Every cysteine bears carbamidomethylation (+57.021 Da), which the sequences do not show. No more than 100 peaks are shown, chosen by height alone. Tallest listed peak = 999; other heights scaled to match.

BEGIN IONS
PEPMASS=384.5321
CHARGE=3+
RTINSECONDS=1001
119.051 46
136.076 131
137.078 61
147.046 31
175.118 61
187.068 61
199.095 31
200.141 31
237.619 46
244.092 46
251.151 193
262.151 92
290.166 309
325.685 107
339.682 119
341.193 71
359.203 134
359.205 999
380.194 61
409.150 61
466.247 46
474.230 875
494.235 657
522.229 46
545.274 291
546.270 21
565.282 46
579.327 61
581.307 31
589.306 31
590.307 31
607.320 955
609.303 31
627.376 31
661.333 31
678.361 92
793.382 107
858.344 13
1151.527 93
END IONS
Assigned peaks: 175.118 y(1) +R; 262.151 y(2) +S; 359.203 y(3) +P; 474.230 y(4) +D; 237.619 y(4)++; 545.274 y(5) +A; 251.151 b(2) +LH; 380.194 b(3) +E; 494.235 b(4) +N; 607.320 b(5) +I; 678.361 b(6) +A; 339.682 b(6)++; 793.382 b(7) +D; 341.193 y(3)-H2O; 589.306 b(5)-H2O; 661.333 b(6)-NH3; 579.327 a(5); 244.092 int EN
Interpretation: LHENIADPSR
Chance of being right: 0.99
Formula: C48H78N16O17
Error: +1.2 ppm
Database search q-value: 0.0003
Source protein: Legumin J (LOC101489055, A0A1S3E1N3)

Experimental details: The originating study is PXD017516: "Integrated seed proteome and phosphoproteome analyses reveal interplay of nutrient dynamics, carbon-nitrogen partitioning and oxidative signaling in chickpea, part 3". Sampled organism(s): Cicer arietinum. enzyme=trypsin. Acquired on TripleTOF 6600.